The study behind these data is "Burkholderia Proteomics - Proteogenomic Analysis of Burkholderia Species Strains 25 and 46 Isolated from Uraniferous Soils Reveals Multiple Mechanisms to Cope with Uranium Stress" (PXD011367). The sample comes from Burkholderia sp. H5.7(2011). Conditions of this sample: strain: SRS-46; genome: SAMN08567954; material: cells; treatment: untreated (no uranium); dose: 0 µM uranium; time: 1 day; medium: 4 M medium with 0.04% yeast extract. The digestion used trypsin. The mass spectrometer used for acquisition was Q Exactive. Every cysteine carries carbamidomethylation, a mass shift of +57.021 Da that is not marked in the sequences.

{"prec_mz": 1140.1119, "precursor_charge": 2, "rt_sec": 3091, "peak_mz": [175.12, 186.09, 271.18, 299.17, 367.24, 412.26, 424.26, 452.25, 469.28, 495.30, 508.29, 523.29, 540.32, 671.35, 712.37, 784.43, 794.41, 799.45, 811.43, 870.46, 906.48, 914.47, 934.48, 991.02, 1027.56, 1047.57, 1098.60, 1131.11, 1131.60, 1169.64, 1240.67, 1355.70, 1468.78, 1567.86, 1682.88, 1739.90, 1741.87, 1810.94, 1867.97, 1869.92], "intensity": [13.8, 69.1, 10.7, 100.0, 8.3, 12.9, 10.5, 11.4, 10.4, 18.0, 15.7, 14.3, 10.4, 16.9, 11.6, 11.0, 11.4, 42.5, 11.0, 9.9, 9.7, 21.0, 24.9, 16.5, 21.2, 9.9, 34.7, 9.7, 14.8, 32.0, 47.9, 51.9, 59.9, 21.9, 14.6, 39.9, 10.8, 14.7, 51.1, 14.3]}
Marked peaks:
mz,ion
299.17,b3
186.09,b2
1468.78,y13
1355.70,y12
1867.97,y18
1240.67,y11
799.45,y6
1739.90,y16
1098.60,y9
1169.64,y10
934.48,y18²⁺
1567.86,y14
1027.56,y8
914.47,y7
671.35,y5
991.02,y19²⁺
508.29,y4
1131.60,precursor-NH3²⁺
1810.94,y17
1682.88,y15
523.29,b6-NH3
175.12,y1
412.26,b4
712.37,b8
794.41,b9-NH3
452.25,b5-NH3
811.43,b9
784.43,y14²⁺
271.18,a3
469.28,b5
540.32,b6
870.46,y16²⁺
1047.57,y20²⁺
1131.11,precursor-H2O²⁺
Sequence: ANLLGAGDVLDAAALDKYSFVR (prob. 99%)
PTMs: none | Molecular formula: C102H163N27O32 | Precursor mass error: +5.9 ppm | Bonds covered: 18 of 21 | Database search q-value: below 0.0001 | Measured neutral mass: 2278.209 Da | Residues whose order the peaks leave open: A1-N2, S19-V21